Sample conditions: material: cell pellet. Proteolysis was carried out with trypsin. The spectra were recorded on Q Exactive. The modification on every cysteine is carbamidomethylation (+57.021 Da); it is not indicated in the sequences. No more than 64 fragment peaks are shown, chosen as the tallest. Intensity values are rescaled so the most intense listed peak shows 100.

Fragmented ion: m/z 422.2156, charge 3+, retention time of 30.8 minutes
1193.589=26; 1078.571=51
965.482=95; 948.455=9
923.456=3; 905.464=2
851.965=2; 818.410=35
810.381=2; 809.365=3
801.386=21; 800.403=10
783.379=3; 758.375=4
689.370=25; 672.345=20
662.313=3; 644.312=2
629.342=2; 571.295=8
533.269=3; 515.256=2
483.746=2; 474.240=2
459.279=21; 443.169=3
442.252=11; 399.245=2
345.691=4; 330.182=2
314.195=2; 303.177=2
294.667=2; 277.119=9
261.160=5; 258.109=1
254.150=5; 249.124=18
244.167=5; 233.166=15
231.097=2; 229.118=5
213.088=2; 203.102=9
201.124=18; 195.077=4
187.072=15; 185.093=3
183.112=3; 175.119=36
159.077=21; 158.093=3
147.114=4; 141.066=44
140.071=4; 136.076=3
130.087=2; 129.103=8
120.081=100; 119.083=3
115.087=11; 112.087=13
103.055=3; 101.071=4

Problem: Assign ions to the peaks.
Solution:
175.119 y1
459.279 y3
294.667 y4^2
689.370 y5
818.410 y6
965.482 y7
1078.571 y8
1193.589 y9
187.072 b2
158.093 y1-NH3
314.195 y2-NH3
442.252 y3-NH3
571.295 y4-NH3
672.345 y5-NH3
800.403 y6-H2O
801.386 y6-NH3
948.455 y7-NH3
474.240 y7-H2O^2
159.077 a2
201.124 DL-CO internal
203.102 ET-CO internal
213.088 ET-H2O internal
229.118 DL internal
231.097 ET internal
233.166 LF-CO internal
249.124 FE-CO internal
258.109 EQ internal
261.160 LF internal
277.119 FE internal
515.256 TEQR internal
101.071 imm Q
112.087 imm R-NH3
120.081 imm F

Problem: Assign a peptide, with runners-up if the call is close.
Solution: ADLFETEQRR, probability 99%

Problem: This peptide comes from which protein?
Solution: Nucleic acid-binding protein (FUT82_13300, A0A0B7GRU6, Treponema phagedenis), residues 67 to 76.

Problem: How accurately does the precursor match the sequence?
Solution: The theoretical m/z is 422.2142, which gives an error of +3.3 ppm.

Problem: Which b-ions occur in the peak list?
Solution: b2.